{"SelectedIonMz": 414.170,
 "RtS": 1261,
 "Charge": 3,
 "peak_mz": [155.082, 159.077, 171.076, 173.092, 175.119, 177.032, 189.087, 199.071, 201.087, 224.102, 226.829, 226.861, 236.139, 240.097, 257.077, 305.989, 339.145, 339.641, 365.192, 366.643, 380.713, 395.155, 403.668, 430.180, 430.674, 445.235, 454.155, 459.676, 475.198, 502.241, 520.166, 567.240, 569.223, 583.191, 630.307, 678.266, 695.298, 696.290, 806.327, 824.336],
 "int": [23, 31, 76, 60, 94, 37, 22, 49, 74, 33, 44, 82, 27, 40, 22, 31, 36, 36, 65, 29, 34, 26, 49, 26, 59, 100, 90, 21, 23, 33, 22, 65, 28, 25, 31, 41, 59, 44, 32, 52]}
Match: ESAEQIC(gsh)R (0.90)
PTMs: glutathionylation on C7
Chemical formula: C46H77N15O21S2
Monoisotopic mass: 1239.4860 Da
Cleavages seen: 4 of 7
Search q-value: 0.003
Protein: Ribosomal large subunit pseudouridine synthase B (rluB, Q8X4Q8)
Protein positions: 61-68
Taxon: Escherichia coli
Identified fragments:
175.119,y1+
189.087,a2+
199.071,b2-H2O+
583.191,y2+
678.266,y3-H2O+
696.290,y3+
806.327,y4-H2O+
824.336,y4+

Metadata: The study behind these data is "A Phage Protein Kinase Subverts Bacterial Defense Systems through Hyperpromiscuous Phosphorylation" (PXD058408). The material is from Escherichia coli. The protein sample was treated with trypsin for digestion. MS2 fragmentation method: HCD.